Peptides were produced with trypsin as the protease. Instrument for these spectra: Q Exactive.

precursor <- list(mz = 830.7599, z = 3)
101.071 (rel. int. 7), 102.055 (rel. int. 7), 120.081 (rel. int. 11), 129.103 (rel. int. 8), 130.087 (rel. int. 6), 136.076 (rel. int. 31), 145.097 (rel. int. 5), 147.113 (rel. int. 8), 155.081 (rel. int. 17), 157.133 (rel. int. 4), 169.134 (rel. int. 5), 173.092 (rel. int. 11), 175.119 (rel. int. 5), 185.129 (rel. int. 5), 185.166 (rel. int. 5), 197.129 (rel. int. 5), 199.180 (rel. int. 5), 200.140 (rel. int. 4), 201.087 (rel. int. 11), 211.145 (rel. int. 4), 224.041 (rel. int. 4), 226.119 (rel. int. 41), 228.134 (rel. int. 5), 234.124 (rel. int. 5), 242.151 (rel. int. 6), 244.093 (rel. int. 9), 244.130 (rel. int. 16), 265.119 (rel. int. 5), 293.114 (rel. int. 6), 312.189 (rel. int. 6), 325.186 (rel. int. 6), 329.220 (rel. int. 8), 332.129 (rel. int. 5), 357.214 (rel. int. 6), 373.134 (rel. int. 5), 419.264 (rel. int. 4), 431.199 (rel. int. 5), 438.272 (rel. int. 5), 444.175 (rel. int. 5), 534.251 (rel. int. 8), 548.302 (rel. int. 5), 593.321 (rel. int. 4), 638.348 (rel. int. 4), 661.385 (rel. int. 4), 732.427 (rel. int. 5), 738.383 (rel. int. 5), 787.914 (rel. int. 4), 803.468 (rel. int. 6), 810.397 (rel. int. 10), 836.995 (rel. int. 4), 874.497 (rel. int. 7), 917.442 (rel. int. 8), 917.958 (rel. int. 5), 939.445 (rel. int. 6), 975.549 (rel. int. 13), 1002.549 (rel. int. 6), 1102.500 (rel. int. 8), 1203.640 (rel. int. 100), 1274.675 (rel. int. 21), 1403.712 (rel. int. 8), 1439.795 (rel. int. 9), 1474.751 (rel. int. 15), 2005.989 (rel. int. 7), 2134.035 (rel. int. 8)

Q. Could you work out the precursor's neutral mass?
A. Take the m/z, subtract 1.00728, multiply what remains by 3, and you get 2489.258 Da.

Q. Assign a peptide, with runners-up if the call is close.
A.
  ATALQTAEMVAEAPMTAAALESGKK (confidence 0.99)

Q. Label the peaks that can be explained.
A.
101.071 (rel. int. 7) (Q immonium), 102.055 (rel. int. 7) (E immonium), 120.081 (rel. int. 11) (?), 129.103 (rel. int. 8) (y1-18), 130.087 (rel. int. 6) (y1-17), 136.076 (rel. int. 31) (?), 145.097 (rel. int. 5) (a2), 147.113 (rel. int. 8) (y1), 155.081 (rel. int. 17) (b2-18), 157.133 (rel. int. 4) (internal-AL-28), 169.134 (rel. int. 5) (?), 173.092 (rel. int. 11) (b2), 175.119 (rel. int. 5) (?), 185.129 (rel. int. 5) (internal-AL), 185.166 (rel. int. 5) (?), 197.129 (rel. int. 5) (?), 199.180 (rel. int. 5) (?), 200.140 (rel. int. 4) (?), 201.087 (rel. int. 11) (internal-AE), 211.145 (rel. int. 4) (?), 224.041 (rel. int. 4) (?), 226.119 (rel. int. 41) (b3-18), 228.134 (rel. int. 5) (?), 234.124 (rel. int. 5) (?), 242.151 (rel. int. 6) (internal-LQ), 244.093 (rel. int. 9) (?), 244.130 (rel. int. 16) (b3), 265.119 (rel. int. 5) (?), 293.114 (rel. int. 6) (?), 312.189 (rel. int. 6) (?), 325.186 (rel. int. 6) (?), 329.220 (rel. int. 8) (a4), 332.129 (rel. int. 5) (internal-AEM), 357.214 (rel. int. 6) (b4), 373.134 (rel. int. 5) (?), 419.264 (rel. int. 4) (y4), 431.199 (rel. int. 5) (internal-AEMV), 438.272 (rel. int. 5) (?), 444.175 (rel. int. 5) (?), 534.251 (rel. int. 8) (?), 548.302 (rel. int. 5) (y5), 593.321 (rel. int. 4) (y12-18^2), 638.348 (rel. int. 4) (?), 661.385 (rel. int. 4) (y6), 732.427 (rel. int. 5) (y7), 738.383 (rel. int. 5) (?), 787.914 (rel. int. 4) (?), 803.468 (rel. int. 6) (y8), 810.397 (rel. int. 10) (?), 836.995 (rel. int. 4) (?), 874.497 (rel. int. 7) (y9), 917.442 (rel. int. 8) (b9), 917.958 (rel. int. 5) (?), 939.445 (rel. int. 6) (?), 975.549 (rel. int. 13) (y10), 1002.549 (rel. int. 6) (?), 1102.500 (rel. int. 8) (?), 1203.640 (rel. int. 100) (y12), 1274.675 (rel. int. 21) (y13), 1403.712 (rel. int. 8) (y14), 1439.795 (rel. int. 9) (?), 1474.751 (rel. int. 15) (y15), 2005.989 (rel. int. 7) (y20), 2134.035 (rel. int. 8) (y21)

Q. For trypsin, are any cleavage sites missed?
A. Count: 1. Location: after K24.

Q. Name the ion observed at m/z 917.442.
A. Ion b9 is the peak at m/z 917.442: the first 9 residues (ATALQTAEM), charge 1+.

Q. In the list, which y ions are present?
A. y1, y4, y5, y6, y7, y8, y9, y10, y12, y13, y14, y15, y20 and y21.